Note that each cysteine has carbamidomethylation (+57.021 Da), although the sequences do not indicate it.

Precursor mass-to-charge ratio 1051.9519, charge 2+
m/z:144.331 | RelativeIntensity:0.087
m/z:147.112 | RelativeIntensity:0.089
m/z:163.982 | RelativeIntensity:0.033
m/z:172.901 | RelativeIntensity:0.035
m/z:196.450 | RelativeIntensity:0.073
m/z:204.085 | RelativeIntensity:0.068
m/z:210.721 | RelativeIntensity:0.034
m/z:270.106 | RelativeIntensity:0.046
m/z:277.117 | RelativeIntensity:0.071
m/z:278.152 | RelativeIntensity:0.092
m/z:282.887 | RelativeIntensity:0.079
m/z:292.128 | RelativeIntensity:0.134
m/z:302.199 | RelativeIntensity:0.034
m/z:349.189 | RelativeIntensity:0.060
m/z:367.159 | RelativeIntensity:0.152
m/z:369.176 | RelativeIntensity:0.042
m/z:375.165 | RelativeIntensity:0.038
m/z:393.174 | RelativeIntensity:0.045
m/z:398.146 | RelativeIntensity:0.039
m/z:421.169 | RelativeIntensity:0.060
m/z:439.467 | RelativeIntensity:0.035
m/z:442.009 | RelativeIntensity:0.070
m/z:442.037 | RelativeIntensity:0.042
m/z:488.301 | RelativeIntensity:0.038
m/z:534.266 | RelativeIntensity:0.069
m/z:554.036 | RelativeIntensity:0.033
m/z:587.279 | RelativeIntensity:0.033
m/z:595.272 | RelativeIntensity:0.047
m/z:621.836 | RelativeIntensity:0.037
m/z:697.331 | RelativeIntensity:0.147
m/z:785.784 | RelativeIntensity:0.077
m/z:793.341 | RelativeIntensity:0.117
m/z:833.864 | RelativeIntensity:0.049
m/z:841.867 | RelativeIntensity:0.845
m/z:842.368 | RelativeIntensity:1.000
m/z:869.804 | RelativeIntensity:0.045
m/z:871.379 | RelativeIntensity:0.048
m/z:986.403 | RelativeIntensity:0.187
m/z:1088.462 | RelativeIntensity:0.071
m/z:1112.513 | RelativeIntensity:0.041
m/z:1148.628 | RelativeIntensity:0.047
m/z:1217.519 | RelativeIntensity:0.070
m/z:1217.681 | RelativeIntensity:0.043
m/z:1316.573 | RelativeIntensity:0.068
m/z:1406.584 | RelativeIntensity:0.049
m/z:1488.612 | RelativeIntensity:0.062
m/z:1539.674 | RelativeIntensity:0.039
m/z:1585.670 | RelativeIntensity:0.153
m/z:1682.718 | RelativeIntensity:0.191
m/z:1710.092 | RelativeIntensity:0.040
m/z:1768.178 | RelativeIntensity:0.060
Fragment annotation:
  147.112 y1
  270.106 int PGD
  277.117 int FE
  278.152 y2
  292.128 b3
  349.189 y3
  367.159 int PPGD
  369.176 int PGDV
  393.174 a4
  421.169 b4
  534.266 y5
  595.272 int PPGDVE
  697.331 y6
  793.341 y14++
  841.867 y15++
  842.368 y15++ M+1
  1088.462 y9
  1316.573 y11
  1488.612 y13
  1585.670 y14
  1682.718 y15
Rank 1: SGFEPPGDVEFEDYGQAMK (99%)
Formula: C93H131N21O33S; Monoisotopic mass: 2101.8939 Da; Mass error: -2.2 ppm; Bond coverage: 11 of 18; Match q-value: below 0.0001; Protein: Formin binding protein 1 (FNBP1, A0A671X6J2); Position in protein: 298-316

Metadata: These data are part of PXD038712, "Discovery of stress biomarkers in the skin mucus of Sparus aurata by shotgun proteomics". The sample was prepared from Sparus aurata. Conditions of this sample: material: skin mucus; treatment: hypoxia. Protein digestion was performed with trypsin. The peptides were measured on Q Exactive.